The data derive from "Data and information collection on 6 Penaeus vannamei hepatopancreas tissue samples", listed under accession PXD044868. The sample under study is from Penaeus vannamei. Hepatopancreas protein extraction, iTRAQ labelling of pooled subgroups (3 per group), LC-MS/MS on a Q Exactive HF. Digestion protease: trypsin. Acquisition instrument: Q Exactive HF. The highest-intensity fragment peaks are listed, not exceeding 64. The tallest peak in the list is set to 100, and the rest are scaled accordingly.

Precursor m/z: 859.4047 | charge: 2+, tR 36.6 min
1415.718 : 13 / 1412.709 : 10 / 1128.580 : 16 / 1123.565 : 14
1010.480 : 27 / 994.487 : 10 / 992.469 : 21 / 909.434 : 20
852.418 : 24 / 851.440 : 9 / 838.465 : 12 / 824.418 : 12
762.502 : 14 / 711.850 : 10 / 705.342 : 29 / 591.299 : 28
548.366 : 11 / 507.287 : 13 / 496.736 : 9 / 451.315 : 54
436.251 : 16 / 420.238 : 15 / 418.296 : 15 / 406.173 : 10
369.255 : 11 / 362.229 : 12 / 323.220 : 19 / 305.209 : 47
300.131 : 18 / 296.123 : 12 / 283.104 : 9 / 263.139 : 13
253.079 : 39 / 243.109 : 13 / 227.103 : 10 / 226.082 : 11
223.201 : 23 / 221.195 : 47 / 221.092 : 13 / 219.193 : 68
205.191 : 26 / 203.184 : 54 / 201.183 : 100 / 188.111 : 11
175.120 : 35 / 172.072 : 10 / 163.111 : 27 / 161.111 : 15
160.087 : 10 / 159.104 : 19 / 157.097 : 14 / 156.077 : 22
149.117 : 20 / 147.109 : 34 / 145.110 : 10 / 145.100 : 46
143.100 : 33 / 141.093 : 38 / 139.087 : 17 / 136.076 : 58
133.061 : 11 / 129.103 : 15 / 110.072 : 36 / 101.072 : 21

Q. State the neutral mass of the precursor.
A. By the relation M = (m/z − 1.00728) × 2, M is 1716.795 Da.

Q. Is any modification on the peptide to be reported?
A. Yes. Modification list: an iTRAQ 8-plex tag on the N-terminus.

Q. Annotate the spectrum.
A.
133.06: y2 +GG
296.12: y3 +Y
362.23: b1 +[iTRAQ8plex]-G
591.30: b3 +ND
705.34: b4 +N
852.42: b5 +F
909.43: b6 +G
1010.48: b7 +T
1123.57: b8 +L
406.17: y4-H2O
992.47: b7-H2O
824.42: a5
101.07: Imm-Q
136.08: Imm-Y

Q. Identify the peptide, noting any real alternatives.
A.
#1 [iTRAQ8plex]-GNDNFGTLGNQYGG (99%)

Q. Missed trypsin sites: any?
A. No missed sites.

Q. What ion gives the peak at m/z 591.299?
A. At m/z 591.299 the ion is b3, which denotes the first 3 residues (GND), charge 1+.

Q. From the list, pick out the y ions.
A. y2 and y3.

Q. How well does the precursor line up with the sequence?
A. The calculated m/z equals 859.4078; accordingly, the error equals -3.6 ppm.